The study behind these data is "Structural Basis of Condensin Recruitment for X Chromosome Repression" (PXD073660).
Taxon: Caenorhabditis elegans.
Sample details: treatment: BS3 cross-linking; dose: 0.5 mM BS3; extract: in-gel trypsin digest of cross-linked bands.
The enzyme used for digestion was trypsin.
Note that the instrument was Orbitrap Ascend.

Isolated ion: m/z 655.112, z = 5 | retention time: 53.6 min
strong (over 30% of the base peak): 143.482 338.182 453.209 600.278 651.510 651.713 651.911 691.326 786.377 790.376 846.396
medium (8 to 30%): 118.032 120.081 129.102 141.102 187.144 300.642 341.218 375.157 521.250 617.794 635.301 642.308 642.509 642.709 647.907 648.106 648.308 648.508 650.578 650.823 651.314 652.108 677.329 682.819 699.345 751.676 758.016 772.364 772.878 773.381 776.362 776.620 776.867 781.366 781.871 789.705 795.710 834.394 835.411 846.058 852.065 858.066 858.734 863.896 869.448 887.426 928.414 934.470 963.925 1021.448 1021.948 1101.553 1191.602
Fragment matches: 120.081: immonium F; 300.642: y(4)(2+); 338.182: y(2); 453.209: y(3); 600.278: y(4); 651.510: precursor-18(5+); 651.713: precursor-18(5+) M+1; 651.911: precursor-18(5+) M+2; 652.108: precursor-18(5+) M+3; 699.345: y(5); 758.016: b(21)(3+); 772.878: y(13)(2+); 773.381: y(13)(2+) M+1; 786.377: y(6); 795.710: b(22)(3+); 887.426: y(7); 1021.948: b(19)(2+); 1101.553: y(9)
Leading candidate: [Carbamyl]-AADDRNETGRPATPTMEADKTLTSVFDYR, probability 0.30